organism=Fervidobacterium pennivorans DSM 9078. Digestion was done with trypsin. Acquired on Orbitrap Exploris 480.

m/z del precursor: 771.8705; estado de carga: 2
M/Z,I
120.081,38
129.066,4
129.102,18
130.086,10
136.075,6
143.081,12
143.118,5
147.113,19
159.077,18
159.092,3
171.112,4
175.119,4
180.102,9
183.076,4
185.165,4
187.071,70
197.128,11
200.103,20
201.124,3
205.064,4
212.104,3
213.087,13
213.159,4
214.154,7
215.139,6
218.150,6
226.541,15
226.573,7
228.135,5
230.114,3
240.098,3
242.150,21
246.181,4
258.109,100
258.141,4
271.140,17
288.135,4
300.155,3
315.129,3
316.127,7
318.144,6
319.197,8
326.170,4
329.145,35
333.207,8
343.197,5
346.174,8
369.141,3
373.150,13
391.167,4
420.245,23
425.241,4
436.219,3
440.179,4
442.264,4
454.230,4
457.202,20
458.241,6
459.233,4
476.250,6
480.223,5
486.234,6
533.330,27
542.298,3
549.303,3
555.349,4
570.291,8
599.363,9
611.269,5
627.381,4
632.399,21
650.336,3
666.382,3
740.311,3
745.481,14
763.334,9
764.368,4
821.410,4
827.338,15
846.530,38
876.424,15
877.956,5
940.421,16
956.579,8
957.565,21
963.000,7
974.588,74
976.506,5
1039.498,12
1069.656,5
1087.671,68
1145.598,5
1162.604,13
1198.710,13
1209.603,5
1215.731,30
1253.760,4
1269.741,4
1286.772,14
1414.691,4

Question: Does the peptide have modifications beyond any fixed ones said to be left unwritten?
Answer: Yes, it bears oxidation on M11.

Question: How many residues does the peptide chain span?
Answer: The peptide has 13 residues.

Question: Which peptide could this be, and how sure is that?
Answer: EGFGLVISEMM(ox)WK (confidence 0.90); else EGFGLVISEM(ox)MWK (confidence 0.05)

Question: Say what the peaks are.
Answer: Imm-F = 120.081, y1-18 = 129.102, y1-17 = 130.086, y1 = 147.113, a2 = 159.077, Imm-W = 159.092, b2 = 187.071, b3-18 = 316.127, b4-18 = 373.150, b4 = 391.167, y3 = 480.223, b5-18 = 486.234, y4 = 611.269, y5 = 740.311, y6 = 827.338, y7-64 = 876.424, y7 = 940.421, y8 = 1039.498, y10-64 = 1145.598, y10 = 1209.603
Likely co-fragmented peptide: GALM(ox)GILNIDHPDIEEFITAK (3+, m/z 771.73): b2 = 129.066, y2 = 218.150, b3 = 242.150, y3 = 319.197, y10 = 1162.604, y12 = 1414.691